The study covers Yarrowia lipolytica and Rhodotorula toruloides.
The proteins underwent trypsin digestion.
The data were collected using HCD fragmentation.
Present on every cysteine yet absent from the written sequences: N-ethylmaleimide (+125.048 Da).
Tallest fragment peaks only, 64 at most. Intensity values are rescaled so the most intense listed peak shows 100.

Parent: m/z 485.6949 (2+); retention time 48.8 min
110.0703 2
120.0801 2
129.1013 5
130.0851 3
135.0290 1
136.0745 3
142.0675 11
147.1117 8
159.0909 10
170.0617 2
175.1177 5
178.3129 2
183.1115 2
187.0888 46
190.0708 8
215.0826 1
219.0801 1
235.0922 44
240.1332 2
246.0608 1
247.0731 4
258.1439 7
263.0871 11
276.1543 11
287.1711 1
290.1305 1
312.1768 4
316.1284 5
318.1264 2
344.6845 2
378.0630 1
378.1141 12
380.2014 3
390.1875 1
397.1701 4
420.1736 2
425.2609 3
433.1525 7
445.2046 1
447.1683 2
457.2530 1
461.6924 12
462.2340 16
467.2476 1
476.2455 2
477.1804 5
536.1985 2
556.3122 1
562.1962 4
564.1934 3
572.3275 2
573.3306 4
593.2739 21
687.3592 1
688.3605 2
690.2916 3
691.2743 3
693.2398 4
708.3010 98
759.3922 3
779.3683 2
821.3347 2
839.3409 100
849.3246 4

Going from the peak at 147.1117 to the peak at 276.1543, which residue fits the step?
The step is 129.0426; glutamate (E) has residue mass 129.0426 and matches it.

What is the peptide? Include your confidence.
MMDMWEK, high

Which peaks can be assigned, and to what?
129.1013 [y1-H2O], 130.0851 [y1-NH3], 147.1117 [y1], 159.0909 [imm. W], 219.0801 [internal-MD-CO], 235.0922 [a2], 247.0731 [internal-MD], 258.1439 [y2-H2O], 263.0871 [b2], 276.1543 [y2], 290.1305 [internal-MW-CO], 316.1284 [internal-WE], 318.1264 [internal-MW], 378.1141 [b3], 420.1736 [y6^2], 433.1525 [internal-DMW], 445.2046 [y3-NH3], 447.1683 [internal-MWE], 462.2340 [y3], 477.1804 [parent-NH3^2], 562.1962 [internal-DMWE], 564.1934 [internal-MDMW], 593.2739 [y4], 690.2916 [y5-H2O], 691.2743 [y5-NH3], 708.3010 [y5], 821.3347 [y6-H2O], 839.3409 [y6]

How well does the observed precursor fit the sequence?
Calc. m/z 485.6952, error -0.6 ppm.

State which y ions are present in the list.
y1, y2, y3, y4, y5 and y6.

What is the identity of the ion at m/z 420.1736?
m/z 420.1736: y6^2, the last 6 residues (MDMWEK), charge 2+.

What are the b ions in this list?
b2 and b3.